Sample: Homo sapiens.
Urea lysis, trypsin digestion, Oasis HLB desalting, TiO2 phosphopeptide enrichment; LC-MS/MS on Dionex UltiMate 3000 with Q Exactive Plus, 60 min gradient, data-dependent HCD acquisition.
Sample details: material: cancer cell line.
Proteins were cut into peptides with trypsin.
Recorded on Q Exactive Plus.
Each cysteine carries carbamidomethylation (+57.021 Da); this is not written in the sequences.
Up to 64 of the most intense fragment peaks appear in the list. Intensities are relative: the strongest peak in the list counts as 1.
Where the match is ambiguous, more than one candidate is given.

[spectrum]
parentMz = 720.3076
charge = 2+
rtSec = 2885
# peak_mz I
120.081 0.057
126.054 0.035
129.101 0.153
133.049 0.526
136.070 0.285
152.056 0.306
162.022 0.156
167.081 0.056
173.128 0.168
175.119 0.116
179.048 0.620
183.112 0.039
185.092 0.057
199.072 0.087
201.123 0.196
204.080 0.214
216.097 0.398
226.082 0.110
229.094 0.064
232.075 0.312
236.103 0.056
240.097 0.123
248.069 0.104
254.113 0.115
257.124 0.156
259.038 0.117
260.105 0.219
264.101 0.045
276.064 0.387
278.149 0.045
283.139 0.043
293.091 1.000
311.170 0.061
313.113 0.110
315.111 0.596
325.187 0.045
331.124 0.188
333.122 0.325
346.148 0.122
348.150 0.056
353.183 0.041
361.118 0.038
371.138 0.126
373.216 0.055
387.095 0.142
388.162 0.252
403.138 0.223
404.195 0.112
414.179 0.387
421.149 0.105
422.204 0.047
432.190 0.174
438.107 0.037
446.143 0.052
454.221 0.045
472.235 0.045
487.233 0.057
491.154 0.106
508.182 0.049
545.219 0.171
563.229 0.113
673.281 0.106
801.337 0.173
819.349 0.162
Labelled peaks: 173.13: int TV-CO; 179.05: y1+; 183.11: int TV-H2O; 201.12: int TV; 204.08: a2+; 216.10: int SQ; 232.08: b2+; 257.12: int QQ; 260.11: int MQ; 276.06: y2-NH3+; 293.09: y2+; 315.11: b3-H2O+; 333.12: b3+; 388.16: int MQQ; 403.14: y3-H2O+; 404.20: a4+; 414.18: b4-H2O+; 421.15: y3+; 432.19: b4+; 487.23: int VMQQ; 491.15: y4-NH3+; 508.18: y4+; 545.22: b5-H2O+; 563.23: b5+; 673.28: b6-H2O+; 801.34: b7-H2O+; 819.35: b7+
Interpretation: CATVMQQLSQNC - 99%
Theoretical neutral mass: 1438.6003 Da
Precursor mass error: +0.2 ppm
Matched intensity: 64%
Bonds covered: 9 of 11
Source protein: Replication factor C subunit 4 (RFC4, P35249)
Location: 352-363
Protein's organism: Homo sapiens
Order taken from the database: C1-A2